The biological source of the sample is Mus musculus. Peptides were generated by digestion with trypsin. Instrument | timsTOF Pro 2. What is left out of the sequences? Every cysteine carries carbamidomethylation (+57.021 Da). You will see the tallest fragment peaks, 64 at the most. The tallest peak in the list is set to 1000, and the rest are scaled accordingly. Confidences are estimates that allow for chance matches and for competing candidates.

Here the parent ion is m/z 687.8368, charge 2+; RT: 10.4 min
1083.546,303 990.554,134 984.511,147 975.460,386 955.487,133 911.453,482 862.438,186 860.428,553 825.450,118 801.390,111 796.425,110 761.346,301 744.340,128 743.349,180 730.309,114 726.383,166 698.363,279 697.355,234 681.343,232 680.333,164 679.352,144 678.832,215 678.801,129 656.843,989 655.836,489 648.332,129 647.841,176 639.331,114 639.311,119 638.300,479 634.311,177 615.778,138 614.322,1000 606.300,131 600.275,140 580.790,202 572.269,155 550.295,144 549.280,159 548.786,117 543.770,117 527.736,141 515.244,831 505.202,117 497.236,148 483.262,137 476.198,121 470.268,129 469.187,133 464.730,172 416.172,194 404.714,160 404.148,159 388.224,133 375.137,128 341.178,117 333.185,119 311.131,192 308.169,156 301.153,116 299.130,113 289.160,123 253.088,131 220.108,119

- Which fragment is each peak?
  m/z 614.32: b6
m/z 515.24: b5
m/z 860.43: y7
m/z 655.84: precursor-CH4SO²⁺
m/z 911.45: y8-CH4SO
m/z 638.30: y11²⁺
m/z 975.46: y8
m/z 761.35: b7
m/z 678.83: precursor-H2O²⁺
m/z 580.79: y10²⁺
m/z 743.35: b7-H2O
m/z 572.27: y10-NH3²⁺
m/z 497.24: b5-H2O
m/z 388.22: y3
m/z 606.30: y11-CH4SO²⁺
m/z 744.34: y6-NH3
m/z 289.16: y2
m/z 543.77: b10²⁺
m/z 548.79: y10-CH4SO²⁺
m/z 796.43: y7-CH4SO

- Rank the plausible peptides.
  VDGKDVM[Oxidation]PEVNR (secure, 99%)

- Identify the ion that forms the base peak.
  m/z 614.322: b6, the first 6 residues (VDGKDV), charge 1+.

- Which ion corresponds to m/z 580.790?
  m/z 580.790 is assigned as y10²⁺, that is, the last 10 residues (GKDVMPEVNR), charge 2+.

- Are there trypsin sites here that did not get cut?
  Missed sites: 1, after K4.

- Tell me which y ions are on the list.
  y2, y3, y7, y8, y10 and y11.